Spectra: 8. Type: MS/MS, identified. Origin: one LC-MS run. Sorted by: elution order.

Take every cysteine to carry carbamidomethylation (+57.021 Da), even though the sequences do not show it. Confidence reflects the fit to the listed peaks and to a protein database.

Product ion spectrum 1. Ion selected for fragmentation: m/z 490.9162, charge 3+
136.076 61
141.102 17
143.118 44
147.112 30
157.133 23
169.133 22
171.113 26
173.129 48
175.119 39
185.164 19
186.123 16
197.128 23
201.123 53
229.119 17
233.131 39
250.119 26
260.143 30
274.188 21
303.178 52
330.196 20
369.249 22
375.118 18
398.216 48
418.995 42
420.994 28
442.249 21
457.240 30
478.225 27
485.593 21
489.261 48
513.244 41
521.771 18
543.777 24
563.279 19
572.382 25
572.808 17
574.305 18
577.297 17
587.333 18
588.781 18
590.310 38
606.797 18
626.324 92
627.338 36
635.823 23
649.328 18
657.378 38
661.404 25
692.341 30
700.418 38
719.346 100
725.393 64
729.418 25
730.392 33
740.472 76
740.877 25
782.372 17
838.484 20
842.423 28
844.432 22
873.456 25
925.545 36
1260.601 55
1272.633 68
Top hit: TPWLENPSKDQR 90%
Elemental formula: C64H99N19O21 | Taxon: Candida albicans | Precursor neutral mass: 1469.727 Da
Fragment assignments:
136.076 61 ?
141.102 17 ?
143.118 44 ?
147.112 30 ?
157.133 23 ?
169.133 22 ?
171.113 26 a2+
173.129 48 ?
175.119 39 y1+
185.164 19 ?
186.123 16 ?
197.128 23 ?
201.123 53 ?
229.119 17 ?
233.131 39 ?
250.119 26 ?
260.143 30 ?
274.188 21 ?
303.178 52 y2+
330.196 20 ?
369.249 22 ?
375.118 18 ?
398.216 48 ?
418.995 42 ?
420.994 28 ?
442.249 21 ?
457.240 30 ?
478.225 27 y8-H2O++
485.593 21 ?
489.261 48 ?
513.244 41 ?
521.771 18 ?
543.777 24 y9++
563.279 19 ?
572.382 25 ?
572.808 17 ?
574.305 18 ?
577.297 17 ?
587.333 18 ?
588.781 18 ?
590.310 38 ?
606.797 18 ?
626.324 92 ?
627.338 36 ?
635.823 23 ?
649.328 18 ?
657.378 38 ?
661.404 25 ?
692.341 30 ?
700.418 38 ?
719.346 100 ?
725.393 64 ?
729.418 25 ?
730.392 33 y6+
740.472 76 ?
740.877 25 ?
782.372 17 ?
838.484 20 ?
842.423 28 ?
844.432 22 y7+
873.456 25 ?
925.545 36 ?
1260.601 55 ?
1272.633 68 y10+

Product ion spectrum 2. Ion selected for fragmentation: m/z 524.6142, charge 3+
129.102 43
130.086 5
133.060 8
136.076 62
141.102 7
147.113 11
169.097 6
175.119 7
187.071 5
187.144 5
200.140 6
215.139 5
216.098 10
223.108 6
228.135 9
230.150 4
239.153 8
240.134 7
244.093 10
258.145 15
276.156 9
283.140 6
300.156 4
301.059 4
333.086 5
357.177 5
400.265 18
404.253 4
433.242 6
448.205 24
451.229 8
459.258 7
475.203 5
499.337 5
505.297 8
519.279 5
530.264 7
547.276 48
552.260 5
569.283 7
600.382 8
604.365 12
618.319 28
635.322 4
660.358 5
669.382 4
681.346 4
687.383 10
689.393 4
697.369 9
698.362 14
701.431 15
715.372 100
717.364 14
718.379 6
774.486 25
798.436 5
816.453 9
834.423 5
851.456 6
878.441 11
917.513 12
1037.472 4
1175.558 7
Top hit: TKPQTLENLVGDEK 99%
Elemental formula: C67H114N18O25 | Taxon: Candida albicans | Precursor neutral mass: 1570.821 Da
Fragment assignments:
129.102 43 y1-H2O+
130.086 5 y1-NH3+
133.060 8 ?
136.076 62 ?
141.102 7 ?
147.113 11 y1+
169.097 6 ?
175.119 7 ?
187.071 5 ?
187.144 5 ?
200.140 6 ?
215.139 5 ?
216.098 10 ?
223.108 6 ?
228.135 9 b4++
230.150 4 b2+
239.153 8 ?
240.134 7 ?
244.093 10 ?
258.145 15 y2-H2O+
276.156 9 y2+
283.140 6 ?
300.156 4 ?
301.059 4 ?
333.086 5 ?
357.177 5 ?
400.265 18 ?
404.253 4 ?
433.242 6 ?
448.205 24 y4+
451.229 8 ?
459.258 7 ?
475.203 5 ?
499.337 5 ?
505.297 8 ?
519.279 5 ?
530.264 7 ?
547.276 48 y5+
552.260 5 ?
569.283 7 ?
600.382 8 ?
604.365 12 ?
618.319 28 ?
635.322 4 ?
660.358 5 y6+
669.382 4 ?
681.346 4 ?
687.383 10 ?
689.393 4 ?
697.369 9 ?
698.362 14 ?
701.431 15 ?
715.372 100 ?
717.364 14 ?
718.379 6 ?
774.486 25 ?
798.436 5 b7+
816.453 9 ?
834.423 5 ?
851.456 6 ?
878.441 11 ?
917.513 12 ?
1037.472 4 ?
1175.558 7 ?

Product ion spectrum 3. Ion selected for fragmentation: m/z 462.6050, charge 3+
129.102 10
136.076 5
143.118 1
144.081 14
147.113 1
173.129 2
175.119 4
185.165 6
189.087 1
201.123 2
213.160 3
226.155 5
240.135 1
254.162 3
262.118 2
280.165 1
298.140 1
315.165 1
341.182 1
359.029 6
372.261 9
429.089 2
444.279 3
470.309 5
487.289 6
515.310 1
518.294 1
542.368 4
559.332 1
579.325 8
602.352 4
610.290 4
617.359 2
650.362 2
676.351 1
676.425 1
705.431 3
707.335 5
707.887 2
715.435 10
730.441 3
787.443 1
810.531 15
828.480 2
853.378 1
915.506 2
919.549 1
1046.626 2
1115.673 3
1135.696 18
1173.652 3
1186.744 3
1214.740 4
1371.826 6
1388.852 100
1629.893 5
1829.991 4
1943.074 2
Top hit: VLDSLQLVDKQK 90%
Elemental formula: C61H108N16O20 | Taxon: Candida albicans | Precursor neutral mass: 1384.793 Da
Fragment assignments:
129.102 10 y1-H2O+
136.076 5 ?
143.118 1 ?
144.081 14 ?
147.113 1 y1+
173.129 2 ?
175.119 4 ?
185.165 6 a2+
189.087 1 ?
201.123 2 ?
213.160 3 b2+
226.155 5 ?
240.135 1 ?
254.162 3 ?
262.118 2 ?
280.165 1 ?
298.140 1 ?
315.165 1 ?
341.182 1 ?
359.029 6 ?
372.261 9 ?
429.089 2 ?
444.279 3 ?
470.309 5 ?
487.289 6 ?
515.310 1 ?
518.294 1 y4+
542.368 4 ?
559.332 1 ?
579.325 8 ?
602.352 4 ?
610.290 4 ?
617.359 2 y5+
650.362 2 ?
676.351 1 ?
676.425 1 ?
705.431 3 ?
707.335 5 ?
707.887 2 ?
715.435 10 ?
730.441 3 y6+
787.443 1 ?
810.531 15 ?
828.480 2 ?
853.378 1 ?
915.506 2 ?
919.549 1 ?
1046.626 2 ?
1115.673 3 ?
1135.696 18 ?
1173.652 3 y10+
1186.744 3 ?
1214.740 4 ?
1371.826 6 ?
1388.852 100 ?
1629.893 5 ?
1829.991 4 ?
1943.074 2 ?

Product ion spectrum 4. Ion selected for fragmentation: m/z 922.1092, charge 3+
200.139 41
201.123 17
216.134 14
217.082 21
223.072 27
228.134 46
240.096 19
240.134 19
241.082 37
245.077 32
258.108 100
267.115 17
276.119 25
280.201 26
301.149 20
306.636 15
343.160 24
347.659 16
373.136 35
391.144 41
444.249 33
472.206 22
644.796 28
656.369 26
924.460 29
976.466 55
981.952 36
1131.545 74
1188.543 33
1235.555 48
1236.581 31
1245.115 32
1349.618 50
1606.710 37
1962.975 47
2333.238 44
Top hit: SKLDNTSTEGDSLEQKTQALNIDEQ 90%
Elemental formula: C112H186N32O49 | Taxon: Candida albicans | Precursor neutral mass: 2763.306 Da
Fragment assignments:
200.139 41 ?
201.123 17 ?
216.134 14 b2+
217.082 21 ?
223.072 27 ?
228.134 46 ?
240.096 19 ?
240.134 19 ?
241.082 37 ?
245.077 32 ?
258.108 100 y2-H2O+
267.115 17 ?
276.119 25 y2+
280.201 26 ?
301.149 20 ?
306.636 15 ?
343.160 24 internal LDN
347.659 16 ?
373.136 35 y3-H2O+
391.144 41 y3+
444.249 33 b4+
472.206 22 internal NIDE
644.796 28 ?
656.369 26 ?
924.460 29 ?
976.466 55 b9+
981.952 36 b18++
1131.545 74 ?
1188.543 33 ?
1235.555 48 b12+
1236.581 31 b23-NH3++
1245.115 32 b23++
1349.618 50 ?
1606.710 37 ?
1962.975 47 ?
2333.238 44 ?

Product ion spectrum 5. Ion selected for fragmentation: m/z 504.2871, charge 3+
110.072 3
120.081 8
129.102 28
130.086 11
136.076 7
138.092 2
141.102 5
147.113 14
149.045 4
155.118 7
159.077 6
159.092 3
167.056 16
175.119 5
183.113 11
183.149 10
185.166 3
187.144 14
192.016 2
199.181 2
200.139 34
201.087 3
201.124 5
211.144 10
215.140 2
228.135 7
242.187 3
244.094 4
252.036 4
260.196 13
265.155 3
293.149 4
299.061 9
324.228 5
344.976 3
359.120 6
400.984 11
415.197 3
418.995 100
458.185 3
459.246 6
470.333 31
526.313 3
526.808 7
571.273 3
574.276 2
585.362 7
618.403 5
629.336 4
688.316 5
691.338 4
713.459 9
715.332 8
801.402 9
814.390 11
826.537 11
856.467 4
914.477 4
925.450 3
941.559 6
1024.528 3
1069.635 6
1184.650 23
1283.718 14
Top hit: NLVDQDIKDPILK 99%
Elemental formula: C67H115N17O22 | Taxon: Candida albicans | Precursor neutral mass: 1509.839 Da
Fragment assignments:
110.072 3 ?
120.081 8 ?
129.102 28 y1-H2O+
130.086 11 y1-NH3+
136.076 7 ?
138.092 2 ?
141.102 5 ?
147.113 14 y1+
149.045 4 ?
155.118 7 ?
159.077 6 ?
159.092 3 ?
167.056 16 ?
175.119 5 ?
183.113 11 ?
183.149 10 ?
185.166 3 ?
187.144 14 y3++
192.016 2 ?
199.181 2 ?
200.139 34 a2+
201.087 3 ?
201.124 5 ?
211.144 10 ?
215.140 2 ?
228.135 7 b2+
242.187 3 y2-H2O+
244.094 4 ?
252.036 4 ?
260.196 13 y2+
265.155 3 ?
293.149 4 ?
299.061 9 ?
324.228 5 internal PIL
344.976 3 ?
359.120 6 internal DQD
400.984 11 ?
415.197 3 ?
418.995 100 ?
458.185 3 internal VDQD
459.246 6 ?
470.333 31 y4+
526.313 3 y9-H2O++
526.808 7 y9-NH3++
571.273 3 ?
574.276 2 ?
585.362 7 y5+
618.403 5 ?
629.336 4 ?
688.316 5 ?
691.338 4 ?
713.459 9 y6+
715.332 8 ?
801.402 9 ?
814.390 11 ?
826.537 11 y7+
856.467 4 ?
914.477 4 ?
925.450 3 ?
941.559 6 y8+
1024.528 3 ?
1069.635 6 y9+
1184.650 23 y10+
1283.718 14 y11+

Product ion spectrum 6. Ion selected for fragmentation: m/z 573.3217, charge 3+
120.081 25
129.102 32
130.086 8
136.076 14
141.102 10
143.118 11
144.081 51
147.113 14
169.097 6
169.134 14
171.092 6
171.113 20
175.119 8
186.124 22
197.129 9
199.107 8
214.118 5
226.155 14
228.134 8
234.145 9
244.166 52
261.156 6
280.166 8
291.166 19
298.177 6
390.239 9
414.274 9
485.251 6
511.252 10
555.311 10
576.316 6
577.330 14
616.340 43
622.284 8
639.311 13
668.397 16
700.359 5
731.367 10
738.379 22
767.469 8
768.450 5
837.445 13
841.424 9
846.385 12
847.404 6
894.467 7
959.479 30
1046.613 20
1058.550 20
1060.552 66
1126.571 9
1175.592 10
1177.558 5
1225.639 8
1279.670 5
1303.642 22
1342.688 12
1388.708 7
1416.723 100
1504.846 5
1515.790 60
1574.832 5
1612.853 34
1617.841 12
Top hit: NVPKLESIVVQSYNK 90%
Elemental formula: C77H128N20O24 | Taxon: Candida albicans | Precursor neutral mass: 1716.943 Da
Fragment assignments:
120.081 25 ?
129.102 32 y1-H2O+
130.086 8 y1-NH3+
136.076 14 Imm-Y
141.102 10 ?
143.118 11 ?
144.081 51 ?
147.113 14 y1+
169.097 6 ?
169.134 14 ?
171.092 6 ?
171.113 20 ?
175.119 8 ?
186.124 22 a2+
197.129 9 ?
199.107 8 ?
214.118 5 b2+
226.155 14 ?
228.134 8 ?
234.145 9 ?
244.166 52 ?
261.156 6 y2+
280.166 8 ?
291.166 19 ?
298.177 6 ?
390.239 9 ?
414.274 9 ?
485.251 6 ?
511.252 10 y4+
555.311 10 ?
576.316 6 ?
577.330 14 ?
616.340 43 ?
622.284 8 y5-NH3+
639.311 13 y5+
668.397 16 ?
700.359 5 ?
731.367 10 ?
738.379 22 y6+
767.469 8 ?
768.450 5 ?
837.445 13 y7+
841.424 9 ?
846.385 12 ?
847.404 6 ?
894.467 7 ?
959.479 30 ?
1046.613 20 ?
1058.550 20 ?
1060.552 66 ?
1126.571 9 ?
1175.592 10 ?
1177.558 5 ?
1225.639 8 ?
1279.670 5 ?
1303.642 22 ?
1342.688 12 ?
1388.708 7 ?
1416.723 100 ?
1504.846 5 y13+
1515.790 60 ?
1574.832 5 ?
1612.853 34 ?
1617.841 12 ?
Another precursor seems to contribute: TPVLQDVRNDWVGSK [z=3] - 199.107 b2+, 234.145 y2+, 291.166 y3+, 298.177 b3+, 576.316 y5+, 1060.552 y9+, 1303.642 y11+, 1416.723 y12+, 1515.790 y13+, 1612.853 y14+

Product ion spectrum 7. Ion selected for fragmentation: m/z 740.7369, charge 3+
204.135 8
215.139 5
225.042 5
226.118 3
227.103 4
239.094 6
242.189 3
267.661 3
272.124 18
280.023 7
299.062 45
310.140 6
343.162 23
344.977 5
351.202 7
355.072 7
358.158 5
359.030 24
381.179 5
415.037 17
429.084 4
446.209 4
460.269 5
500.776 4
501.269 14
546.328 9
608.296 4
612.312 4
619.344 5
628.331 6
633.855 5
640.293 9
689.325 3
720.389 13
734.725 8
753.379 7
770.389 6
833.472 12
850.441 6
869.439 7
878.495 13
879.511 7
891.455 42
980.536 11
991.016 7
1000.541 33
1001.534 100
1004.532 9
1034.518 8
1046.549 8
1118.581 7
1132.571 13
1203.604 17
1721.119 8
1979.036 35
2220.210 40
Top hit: KIIEDQKFTHFLTAGSSIGK 90%
Elemental formula: C101H162N26O30 | Taxon: Candida albicans | Precursor neutral mass: 2219.189 Da
Fragment assignments:
204.135 8 y2+
215.139 5 ?
225.042 5 ?
226.118 3 ?
227.103 4 ?
239.094 6 ?
242.189 3 b2+
267.661 3 ?
272.124 18 ?
280.023 7 ?
299.062 45 ?
310.140 6 ?
343.162 23 ?
344.977 5 ?
351.202 7 ?
355.072 7 ?
358.158 5 ?
359.030 24 ?
381.179 5 ?
415.037 17 ?
429.084 4 ?
446.209 4 ?
460.269 5 ?
500.776 4 ?
501.269 14 ?
546.328 9 ?
608.296 4 ?
612.312 4 ?
619.344 5 y7+
628.331 6 ?
633.855 5 ?
640.293 9 ?
689.325 3 ?
720.389 13 y8+
734.725 8 p-H2O+++
753.379 7 ?
770.389 6 ?
833.472 12 y9+
850.441 6 ?
869.439 7 ?
878.495 13 ?
879.511 7 ?
891.455 42 ?
980.536 11 y10+
991.016 7 ?
1000.541 33 b18-NH3++
1001.534 100 ?
1004.532 9 ?
1034.518 8 ?
1046.549 8 y19++
1118.581 7 ?
1132.571 13 ?
1203.604 17 ?
1721.119 8 ?
1979.036 35 y18+
2220.210 40 p+

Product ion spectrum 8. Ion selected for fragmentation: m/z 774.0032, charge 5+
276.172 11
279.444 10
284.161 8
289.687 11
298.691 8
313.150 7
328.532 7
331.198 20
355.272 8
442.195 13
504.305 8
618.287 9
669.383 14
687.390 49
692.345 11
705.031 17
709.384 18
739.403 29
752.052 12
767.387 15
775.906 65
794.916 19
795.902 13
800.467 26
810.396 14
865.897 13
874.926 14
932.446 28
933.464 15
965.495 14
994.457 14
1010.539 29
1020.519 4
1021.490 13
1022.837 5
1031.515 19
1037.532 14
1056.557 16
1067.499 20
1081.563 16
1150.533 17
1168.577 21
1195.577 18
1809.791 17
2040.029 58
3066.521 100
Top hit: KIIACTIPSQEQSLKETFADQPLVHVSAGVENNNK 90%
Elemental formula: C167H273N47O56S | Taxon: Candida albicans | Precursor neutral mass: 3864.980 Da
Fragment assignments:
276.172 11 ?
279.444 10 ?
284.161 8 ?
289.687 11 ?
298.691 8 ?
313.150 7 internal PSQ
328.532 7 ?
331.198 20 ?
355.272 8 b3+
442.195 13 internal PSQE
504.305 8 ?
618.287 9 y5+
669.383 14 b6-H2O+
687.390 49 b6+
692.345 11 ?
705.031 17 ?
709.384 18 ?
739.403 29 y14++
752.052 12 ?
767.387 15 ?
775.906 65 ?
794.916 19 y15-NH3++
795.902 13 ?
800.467 26 b7+
810.396 14 ?
865.897 13 ?
874.926 14 ?
932.446 28 y9+
933.464 15 ?
965.495 14 ?
994.457 14 ?
1010.539 29 ?
1020.519 4 y19++
1021.490 13 ?
1022.837 5 y28+++
1031.515 19 y10+
1037.532 14 ?
1056.557 16 ?
1067.499 20 ?
1081.563 16 ?
1150.533 17 ?
1168.577 21 y11+
1195.577 18 ?
1809.791 17 ?
2040.029 58 y19+
3066.521 100 y28+

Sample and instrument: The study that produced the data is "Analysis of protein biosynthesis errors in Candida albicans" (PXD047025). This one is from Candida albicans. Recorded for this sample: strain: T0; genotype: wild type; material: cells; medium: YPD; time: exponential phase (OD 1.0-1.5). enzyme=trypsin. Instrument used: Q Exactive.